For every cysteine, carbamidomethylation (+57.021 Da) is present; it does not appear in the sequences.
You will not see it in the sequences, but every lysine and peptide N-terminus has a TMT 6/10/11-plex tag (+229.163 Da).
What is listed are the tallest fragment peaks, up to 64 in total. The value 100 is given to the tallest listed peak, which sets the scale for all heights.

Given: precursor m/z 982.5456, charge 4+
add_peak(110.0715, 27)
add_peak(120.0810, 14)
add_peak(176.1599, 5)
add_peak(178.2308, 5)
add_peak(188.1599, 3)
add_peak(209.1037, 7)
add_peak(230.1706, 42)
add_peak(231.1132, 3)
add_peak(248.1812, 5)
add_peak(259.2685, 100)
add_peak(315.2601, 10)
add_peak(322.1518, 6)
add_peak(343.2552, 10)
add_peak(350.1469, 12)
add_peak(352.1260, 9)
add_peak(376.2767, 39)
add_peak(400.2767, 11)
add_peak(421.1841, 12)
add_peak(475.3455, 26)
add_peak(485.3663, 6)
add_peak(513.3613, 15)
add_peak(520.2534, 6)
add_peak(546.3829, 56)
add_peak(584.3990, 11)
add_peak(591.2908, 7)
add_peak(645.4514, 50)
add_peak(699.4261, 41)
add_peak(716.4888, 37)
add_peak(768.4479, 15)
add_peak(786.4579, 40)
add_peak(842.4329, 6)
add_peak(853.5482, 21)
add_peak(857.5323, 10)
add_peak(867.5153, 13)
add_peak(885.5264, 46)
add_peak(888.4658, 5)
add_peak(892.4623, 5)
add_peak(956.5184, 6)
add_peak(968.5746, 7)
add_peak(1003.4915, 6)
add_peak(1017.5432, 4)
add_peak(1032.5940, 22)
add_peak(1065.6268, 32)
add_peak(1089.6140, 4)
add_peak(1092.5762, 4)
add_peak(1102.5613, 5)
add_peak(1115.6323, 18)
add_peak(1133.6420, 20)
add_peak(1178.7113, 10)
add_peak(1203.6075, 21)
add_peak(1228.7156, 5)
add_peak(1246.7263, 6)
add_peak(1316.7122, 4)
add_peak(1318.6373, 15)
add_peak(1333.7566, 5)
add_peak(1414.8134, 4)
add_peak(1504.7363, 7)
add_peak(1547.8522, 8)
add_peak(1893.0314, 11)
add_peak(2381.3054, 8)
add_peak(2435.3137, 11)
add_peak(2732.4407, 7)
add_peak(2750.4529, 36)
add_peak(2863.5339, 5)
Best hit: IGIADSVFTISVNGEKNTEVTDIPDHAVAVK (firm)
PTMs: only the fixed ones
Error: -1.9 ppm
Matched intensity: 71%
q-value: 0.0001
Protein: Acetate kinase (ackA, P37877)
Taxon: Bacillus subtilis
Precursor neutral mass: 3926.153 Da
Order not fixed by the main ion series: V12-N13, G14-D22
Ions assigned:
add_peak(110.0715, 27) <Imm-H>
add_peak(120.0810, 14) <Imm-F>
add_peak(176.1599, 5) <?>
add_peak(178.2308, 5) <?>
add_peak(188.1599, 3) <?>
add_peak(209.1037, 7) <internal-HA>
add_peak(230.1706, 42) <cleaved tag>
add_peak(231.1132, 3) <?>
add_peak(248.1812, 5) <?>
add_peak(259.2685, 100) <?>
add_peak(315.2601, 10) <a1>
add_peak(322.1518, 6) <?>
add_peak(343.2552, 10) <b1>
add_peak(350.1469, 12) <internal-PDH>
add_peak(352.1260, 9) <?>
add_peak(376.2767, 39) <y1>
add_peak(400.2767, 11) <b2>
add_peak(421.1841, 12) <internal-PDHA>
add_peak(475.3455, 26) <y2>
add_peak(485.3663, 6) <a3>
add_peak(513.3613, 15) <b3>
add_peak(520.2534, 6) <internal-PDHAV>
add_peak(546.3829, 56) <y3>
add_peak(584.3990, 11) <b4>
add_peak(591.2908, 7) <internal-PDHAVA>
add_peak(645.4514, 50) <y4>
add_peak(699.4261, 41) <b5>
add_peak(716.4888, 37) <y5>
add_peak(768.4479, 15) <b6-H2O>
add_peak(786.4579, 40) <b6>
add_peak(842.4329, 6) <?>
add_peak(853.5482, 21) <y6>
add_peak(857.5323, 10) <a7>
add_peak(867.5153, 13) <b7-H2O>
add_peak(885.5264, 46) <b7>
add_peak(888.4658, 5) <?>
add_peak(892.4623, 5) <?>
add_peak(956.5184, 6) <?>
add_peak(968.5746, 7) <y7>
add_peak(1003.4915, 6) <?>
add_peak(1017.5432, 4) <?>
add_peak(1032.5940, 22) <b8>
add_peak(1065.6268, 32) <y8>
add_peak(1089.6140, 4) <y16-NH3++>
add_peak(1092.5762, 4) <?>
add_peak(1102.5613, 5) <?>
add_peak(1115.6323, 18) <b9-H2O>
add_peak(1133.6420, 20) <b9>
add_peak(1178.7113, 10) <y9>
add_peak(1203.6075, 21) <?>
add_peak(1228.7156, 5) <b10-H2O>
add_peak(1246.7263, 6) <b10>
add_peak(1316.7122, 4) <?>
add_peak(1318.6373, 15) <?>
add_peak(1333.7566, 5) <b11>
add_peak(1414.8134, 4) <b12-H2O>
add_peak(1504.7363, 7) <?>
add_peak(1547.8522, 8) <?>
add_peak(1893.0314, 11) <?>
add_peak(2381.3054, 8) <y18>
add_peak(2435.3137, 11) <?>
add_peak(2732.4407, 7) <b22-NH3>
add_peak(2750.4529, 36) <?>
add_peak(2863.5339, 5) <?>

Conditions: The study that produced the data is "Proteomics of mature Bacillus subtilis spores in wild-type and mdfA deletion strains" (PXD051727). Sample from Bacillus subtilis PY79. Recorded for this sample: strain: PY79; material: mature spores; extract: high pH reversed-phase peptide fraction; fraction: 4. Cleavage enzyme: trypsin. MS instrument: Orbitrap Fusion.